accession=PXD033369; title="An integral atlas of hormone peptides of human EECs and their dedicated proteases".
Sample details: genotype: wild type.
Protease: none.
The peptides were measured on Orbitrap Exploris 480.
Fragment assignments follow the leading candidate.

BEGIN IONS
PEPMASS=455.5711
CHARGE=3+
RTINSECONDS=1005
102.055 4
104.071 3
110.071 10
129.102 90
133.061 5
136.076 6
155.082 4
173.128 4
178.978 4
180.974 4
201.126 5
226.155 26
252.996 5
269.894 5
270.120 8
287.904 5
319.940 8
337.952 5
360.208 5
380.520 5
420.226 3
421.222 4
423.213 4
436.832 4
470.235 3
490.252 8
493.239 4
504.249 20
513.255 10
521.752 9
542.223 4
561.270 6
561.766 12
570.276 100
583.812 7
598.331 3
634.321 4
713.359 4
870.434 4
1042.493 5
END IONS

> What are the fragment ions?
133.061 is y1, 270.120 is y2, 470.235 is y4, 598.331 is y5, 713.359 is y6, 493.239 is y9^2, 1042.493 is y10, 521.752 is y10^2, 570.276 is y11^2, 380.520 is y11^3, 634.321 is y12^2, 226.155 is b2, 561.270 is y11-H2O^2, 561.766 is y11-NH3^2, 420.226 is b5-NH3, 155.082 is PG internal, 542.223 is PGGSQD internal, 110.071 is imm. H

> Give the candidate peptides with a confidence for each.
1) PKPGGSQDKSLHN | 0.99